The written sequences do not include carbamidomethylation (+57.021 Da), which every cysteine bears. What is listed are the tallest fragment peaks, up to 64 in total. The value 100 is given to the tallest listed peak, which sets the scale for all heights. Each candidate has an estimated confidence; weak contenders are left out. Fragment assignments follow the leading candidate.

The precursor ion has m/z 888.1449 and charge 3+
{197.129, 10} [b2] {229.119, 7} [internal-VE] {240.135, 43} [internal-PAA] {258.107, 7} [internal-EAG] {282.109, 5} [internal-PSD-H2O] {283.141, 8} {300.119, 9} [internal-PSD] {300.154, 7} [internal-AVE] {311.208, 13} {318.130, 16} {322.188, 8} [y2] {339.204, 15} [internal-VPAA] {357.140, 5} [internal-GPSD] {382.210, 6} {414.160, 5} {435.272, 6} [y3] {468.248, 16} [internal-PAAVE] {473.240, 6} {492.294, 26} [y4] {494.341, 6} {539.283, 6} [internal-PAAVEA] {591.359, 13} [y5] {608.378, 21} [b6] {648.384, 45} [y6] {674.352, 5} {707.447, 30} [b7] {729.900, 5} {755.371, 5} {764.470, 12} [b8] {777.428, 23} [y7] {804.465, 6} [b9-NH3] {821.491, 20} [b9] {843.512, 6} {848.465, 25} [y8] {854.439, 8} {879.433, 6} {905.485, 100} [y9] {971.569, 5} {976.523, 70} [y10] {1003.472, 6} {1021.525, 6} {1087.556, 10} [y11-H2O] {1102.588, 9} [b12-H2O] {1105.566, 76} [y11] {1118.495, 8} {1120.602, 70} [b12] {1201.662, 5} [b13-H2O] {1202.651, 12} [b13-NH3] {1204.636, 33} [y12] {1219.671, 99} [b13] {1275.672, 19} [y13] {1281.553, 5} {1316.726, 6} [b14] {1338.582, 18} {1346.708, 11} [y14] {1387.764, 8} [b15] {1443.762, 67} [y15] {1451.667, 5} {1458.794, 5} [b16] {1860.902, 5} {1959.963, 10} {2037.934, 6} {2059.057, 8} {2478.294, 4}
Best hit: VPLLANVGGPSDVPAAVEAGAEGVGLFR
Match confidence: near certain
Theoretical neutral mass: 2661.4126 Da | Bond coverage: 20 of 27 | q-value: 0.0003

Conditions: This one is from Streptomyces rimosus subsp. rimosus. Experimental condition: material: cells. The peptides come from proteins digested with trypsin. Acquisition was done on Q Exactive HF. The software merged each recognised isotope cluster into one peak at charge 1.